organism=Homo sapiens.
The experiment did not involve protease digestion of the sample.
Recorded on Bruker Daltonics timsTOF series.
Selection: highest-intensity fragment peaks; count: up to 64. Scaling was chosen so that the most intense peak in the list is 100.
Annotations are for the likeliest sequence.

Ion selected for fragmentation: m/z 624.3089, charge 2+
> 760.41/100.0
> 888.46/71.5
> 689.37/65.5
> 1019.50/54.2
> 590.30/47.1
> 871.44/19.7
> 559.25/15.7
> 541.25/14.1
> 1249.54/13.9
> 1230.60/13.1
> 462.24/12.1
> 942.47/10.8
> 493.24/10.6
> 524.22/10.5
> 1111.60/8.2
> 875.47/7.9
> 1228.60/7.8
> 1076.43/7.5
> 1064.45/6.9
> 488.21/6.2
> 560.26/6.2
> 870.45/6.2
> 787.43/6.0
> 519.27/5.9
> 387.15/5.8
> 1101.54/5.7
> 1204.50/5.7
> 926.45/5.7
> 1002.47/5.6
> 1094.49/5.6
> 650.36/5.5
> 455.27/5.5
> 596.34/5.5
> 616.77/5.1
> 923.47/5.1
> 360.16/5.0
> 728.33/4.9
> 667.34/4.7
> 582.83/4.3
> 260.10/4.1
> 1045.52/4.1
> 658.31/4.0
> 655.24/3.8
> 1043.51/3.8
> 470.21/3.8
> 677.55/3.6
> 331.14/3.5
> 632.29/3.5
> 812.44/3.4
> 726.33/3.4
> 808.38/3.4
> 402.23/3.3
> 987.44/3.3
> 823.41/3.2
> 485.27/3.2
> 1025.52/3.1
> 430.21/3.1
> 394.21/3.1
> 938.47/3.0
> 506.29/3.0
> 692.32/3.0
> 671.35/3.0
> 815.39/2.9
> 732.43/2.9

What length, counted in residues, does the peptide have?
Number of residues: 10.

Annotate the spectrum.
m/z 462.24: y3
m/z 590.30: y4
m/z 689.37: y5
m/z 760.41: y6
m/z 888.46: y7
m/z 1019.50: y8
m/z 360.16: b3
m/z 488.21: b4
m/z 559.25: b5
m/z 658.31: b6
m/z 942.47: b8
m/z 1043.51: b9
m/z 671.35: y5-H2O
m/z 870.45: y7-H2O
m/z 871.44: y7-NH3
m/z 1002.47: y8-NH3
m/z 1101.54: y9-NH3
m/z 470.21: b4-H2O
m/z 541.25: b5-H2O
m/z 1025.52: b9-H2O
m/z 260.10: int. MQ
m/z 331.14: int. MQA
m/z 430.21: int. VMQA
m/z 455.27: int. AVQR
m/z 485.27: int. VQRT
m/z 560.26: b5 M+1

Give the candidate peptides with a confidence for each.
EVMQAVQRTW (confidence 0.99)

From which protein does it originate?
Tetratricopeptide repeat protein 13 (TTC13, Q8NBP0), residues 537 to 546.

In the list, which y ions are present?
y3, y4, y5, y6, y7 and y8.

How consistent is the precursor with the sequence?
Using the theoretical m/z of 624.3137, one obtains an error of -7.7 ppm.